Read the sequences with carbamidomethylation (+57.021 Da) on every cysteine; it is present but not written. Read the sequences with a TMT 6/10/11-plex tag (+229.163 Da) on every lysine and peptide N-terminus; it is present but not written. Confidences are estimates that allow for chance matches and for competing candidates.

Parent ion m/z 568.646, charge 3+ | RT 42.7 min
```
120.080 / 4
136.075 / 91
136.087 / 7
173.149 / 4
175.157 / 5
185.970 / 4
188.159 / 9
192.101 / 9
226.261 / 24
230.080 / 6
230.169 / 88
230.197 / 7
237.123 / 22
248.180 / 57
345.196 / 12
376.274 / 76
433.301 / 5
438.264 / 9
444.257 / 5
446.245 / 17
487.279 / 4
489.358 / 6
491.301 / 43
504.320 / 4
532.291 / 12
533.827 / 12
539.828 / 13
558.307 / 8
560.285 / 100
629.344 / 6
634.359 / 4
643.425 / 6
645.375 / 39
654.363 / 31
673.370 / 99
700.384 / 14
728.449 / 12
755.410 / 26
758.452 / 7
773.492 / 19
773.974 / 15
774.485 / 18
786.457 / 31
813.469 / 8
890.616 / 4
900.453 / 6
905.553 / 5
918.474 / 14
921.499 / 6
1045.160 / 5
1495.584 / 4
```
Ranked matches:
1. SENLIYTYDK [almost certain, 99%]
Mods: only the fixed ones | Molecular formula: C72[13C]8H124N14[15N]2O24 | Bonds covered: 8 of 9 | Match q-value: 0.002 | Source protein: Transforming growth factor-beta receptor-associated protein 1 (TGFBRAP1, Q8WUH2) | Residues: 793-802 | Organism: Homo sapiens | Precursor neutral mass: 1702.916 Da
What each peak is:
```
120.080 / 4 = ?
136.075 / 91 = immonium Y
136.087 / 7 = ?
173.149 / 4 = ?
175.157 / 5 = ?
185.970 / 4 = ?
188.159 / 9 = ?
192.101 / 9 = ?
226.261 / 24 = ?
230.080 / 6 = ?
230.169 / 88 = intact tag
230.197 / 7 = ?
237.123 / 22 = ?
248.180 / 57 = ?
345.196 / 12 = ?
376.274 / 76 = y1
433.301 / 5 = ?
438.264 / 9 = ?
444.257 / 5 = ?
446.245 / 17 = b2
487.279 / 4 = ?
489.358 / 6 = ?
491.301 / 43 = y2
504.320 / 4 = ?
532.291 / 12 = a3
533.827 / 12 = ?
539.828 / 13 = ?
558.307 / 8 = ?
560.285 / 100 = b3
629.344 / 6 = ?
634.359 / 4 = ?
643.425 / 6 = ?
645.375 / 39 = a4
654.363 / 31 = y3
673.370 / 99 = b4
700.384 / 14 = ?
728.449 / 12 = ?
755.410 / 26 = y4
758.452 / 7 = ?
773.492 / 19 = ?
773.974 / 15 = ?
774.485 / 18 = ?
786.457 / 31 = b5
813.469 / 8 = ?
890.616 / 4 = ?
900.453 / 6 = ?
905.553 / 5 = ?
918.474 / 14 = y5
921.499 / 6 = ?
1045.160 / 5 = ?
1495.584 / 4 = ?
```

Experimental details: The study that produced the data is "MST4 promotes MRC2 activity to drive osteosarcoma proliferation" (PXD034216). Organism: Homo sapiens. The sample: strain: SaOS-2; material: osteosarcoma cells; tmt mix: MST4 overexpression and empty vector control, three replicates each. The proteins had been digested by trypsin. Spectra from Orbitrap Fusion, fragmentation method HCD.